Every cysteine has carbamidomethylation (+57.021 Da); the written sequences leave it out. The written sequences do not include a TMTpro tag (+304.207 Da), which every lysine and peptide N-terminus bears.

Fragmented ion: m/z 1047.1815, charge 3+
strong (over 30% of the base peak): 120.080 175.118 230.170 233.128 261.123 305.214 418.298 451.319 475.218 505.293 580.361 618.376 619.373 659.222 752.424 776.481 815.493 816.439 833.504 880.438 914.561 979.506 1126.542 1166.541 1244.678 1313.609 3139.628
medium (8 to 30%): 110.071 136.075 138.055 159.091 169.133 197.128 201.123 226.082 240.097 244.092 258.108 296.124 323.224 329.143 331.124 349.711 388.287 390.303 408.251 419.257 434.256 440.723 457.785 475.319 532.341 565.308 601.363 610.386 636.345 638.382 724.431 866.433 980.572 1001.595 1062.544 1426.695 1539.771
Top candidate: EALM(ox)DVM(ox)PYVDILFGNETEAATFAR
Reliability: 99%
Modifications: oxidation on M4 and oxidation on M7 | Elemental formula: C133[13C]7H216N30[15N]2O45S2 | Share of listed intensity explained: 33% | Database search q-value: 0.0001 | Protein: Adenosine kinase (Adk, P55264) | Organism: Mus musculus | Order not fixed by the main ion series: M4-D5, P8-D11, G15-E17, T18-E19, A21-A24
Interpreted peaks: y1 +R = 175.118 | y5 = 565.308 | y6 +A = 636.345 | y8 +TE = 866.433 | y11 +GNE = 1166.541 | y12 +F = 1313.609 | y13 +L = 1426.695 | y14 +I = 1539.771 | b1 +E = 434.256 | b2 +A = 505.293 | b3 +L = 618.376 | b5 +M(ox)D = 880.438 | b6 +V = 979.506 | b7 +M(ox) = 1126.542 | b5-CH4SO = 816.439 | b7-CH4SO = 1062.544 | internal LM(ox)DV = 475.218 | immonium F = 120.080 | immonium Y = 136.075 | whole tag = 305.214
Likely interfering peptide: NLSPVVSNELLEQAFSQFGPVEK/3 at m/z 1047.58, with y1 = 451.319 | b2 = 532.341 | y2 = 580.361 | b3 = 619.373 | y4 = 776.481 | b5 = 815.493 | y5 = 833.504 | b6 = 914.561 | y6 = 980.572 | b7 = 1001.595 | b9 = 1244.678

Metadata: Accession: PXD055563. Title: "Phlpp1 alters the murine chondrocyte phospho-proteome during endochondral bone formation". organism=Mus musculus. Recorded for this sample: material: chondrocytes; extract: total protein (unenriched); fraction: 12. Digested with trypsin. The measurements were made on Orbitrap Fusion Lumos.